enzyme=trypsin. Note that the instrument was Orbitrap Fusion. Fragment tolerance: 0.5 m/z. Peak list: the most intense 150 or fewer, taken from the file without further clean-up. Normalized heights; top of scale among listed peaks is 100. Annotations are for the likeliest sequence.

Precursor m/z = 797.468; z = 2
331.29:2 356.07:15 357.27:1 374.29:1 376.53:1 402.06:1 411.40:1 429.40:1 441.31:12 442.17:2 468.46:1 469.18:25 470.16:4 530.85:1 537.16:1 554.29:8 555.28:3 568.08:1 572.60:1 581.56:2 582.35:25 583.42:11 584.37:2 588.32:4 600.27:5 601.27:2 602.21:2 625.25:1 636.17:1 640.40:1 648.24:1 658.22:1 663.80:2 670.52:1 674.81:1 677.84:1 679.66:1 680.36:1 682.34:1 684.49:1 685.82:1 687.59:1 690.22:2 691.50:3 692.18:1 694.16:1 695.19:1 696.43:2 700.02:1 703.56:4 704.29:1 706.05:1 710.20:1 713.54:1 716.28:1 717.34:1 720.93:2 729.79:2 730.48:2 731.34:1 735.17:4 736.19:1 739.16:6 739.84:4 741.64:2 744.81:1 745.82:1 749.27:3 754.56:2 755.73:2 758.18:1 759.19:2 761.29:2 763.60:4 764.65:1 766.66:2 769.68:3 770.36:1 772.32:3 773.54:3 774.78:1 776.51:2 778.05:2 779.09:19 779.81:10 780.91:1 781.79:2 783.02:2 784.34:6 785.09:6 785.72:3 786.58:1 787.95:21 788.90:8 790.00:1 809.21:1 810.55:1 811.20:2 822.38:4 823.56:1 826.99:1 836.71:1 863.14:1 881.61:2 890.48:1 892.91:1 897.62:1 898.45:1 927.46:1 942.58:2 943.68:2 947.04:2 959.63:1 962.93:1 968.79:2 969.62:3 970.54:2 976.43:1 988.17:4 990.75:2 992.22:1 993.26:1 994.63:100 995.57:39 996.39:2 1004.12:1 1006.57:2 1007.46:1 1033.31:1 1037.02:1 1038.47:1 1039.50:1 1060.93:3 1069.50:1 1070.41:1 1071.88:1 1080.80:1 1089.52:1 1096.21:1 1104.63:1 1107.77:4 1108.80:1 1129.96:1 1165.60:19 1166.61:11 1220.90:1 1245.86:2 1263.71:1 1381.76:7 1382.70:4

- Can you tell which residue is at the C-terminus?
  K (lysine).

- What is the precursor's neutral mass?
  Subtract 1.00728 from the m/z and multiply the result by 2: 1592.921 Da.

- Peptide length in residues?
  Residue count: 15.

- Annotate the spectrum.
  994.63 = y10, 995.57 = y10 13C, 469.18 = b4-H2O, 582.35 = b5-H2O or y6-H2O, 356.07 = b3-H2O, 554.29 = y11(2+), 784.34 = y8, 470.16 = b4-H2O 13C, 1107.77 = y11, 1245.86 = b12-H2O, 1108.80 = y11 13C, 357.27 = b3-H2O 13C

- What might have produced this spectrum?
  EPM(+15.99)LIPLALGLVSPK
Est. probability: 0.99

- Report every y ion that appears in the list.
  y8, y10 and y11.

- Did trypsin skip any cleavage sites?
  Missed sites: 0.

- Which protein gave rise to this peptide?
  Puromycin-sensitive aminopeptidase (KP509_03G019600, A0A8T2UXW5), residues 596 to 610 (shared; other genes: 3).